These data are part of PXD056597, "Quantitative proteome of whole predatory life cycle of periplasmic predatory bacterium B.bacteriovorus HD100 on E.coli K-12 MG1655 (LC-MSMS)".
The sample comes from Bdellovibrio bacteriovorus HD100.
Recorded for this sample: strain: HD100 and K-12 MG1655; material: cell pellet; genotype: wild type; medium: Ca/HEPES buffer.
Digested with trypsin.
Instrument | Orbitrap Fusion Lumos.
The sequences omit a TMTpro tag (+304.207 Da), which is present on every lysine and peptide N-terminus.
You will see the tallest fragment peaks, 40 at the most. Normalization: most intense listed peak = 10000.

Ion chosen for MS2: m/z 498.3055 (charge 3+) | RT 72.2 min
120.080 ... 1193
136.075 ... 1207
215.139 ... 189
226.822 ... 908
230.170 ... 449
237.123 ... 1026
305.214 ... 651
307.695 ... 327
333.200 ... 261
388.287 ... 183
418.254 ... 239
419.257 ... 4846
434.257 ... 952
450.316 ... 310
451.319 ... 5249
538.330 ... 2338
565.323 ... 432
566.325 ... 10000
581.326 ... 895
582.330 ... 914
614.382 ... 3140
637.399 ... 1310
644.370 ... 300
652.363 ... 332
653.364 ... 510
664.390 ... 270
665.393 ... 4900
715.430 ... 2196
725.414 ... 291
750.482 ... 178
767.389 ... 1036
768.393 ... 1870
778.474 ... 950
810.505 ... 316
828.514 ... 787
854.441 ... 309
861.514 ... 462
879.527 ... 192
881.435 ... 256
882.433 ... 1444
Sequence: NFVLTYK (prob. 99%)
Modified residues: only the fixed ones | Elemental formula: C59[13C]14H115N11[15N]4O17 | Calculated monoisotopic mass: 1491.8946 Da | Error: +0.0 ppm | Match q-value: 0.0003 | Protein's organism: Bdellovibrio bacteriovorus | Stretches of unproven order: none
Peak identities: 120.080 (imm. F), 136.075 (imm. Y), 215.139 (int LT), 305.214 (whole tag), 307.695 (y2(2+)), 419.257 (b1), 451.319 (y1), 538.330 (a2), 566.325 (b2), 614.382 (y2), 637.399 (a3), 665.393 (b3), 715.430 (y3), 750.482 (a4), 778.474 (b4), 810.505 (y4-18), 828.514 (y4), 861.514 (b5-18), 879.527 (b5)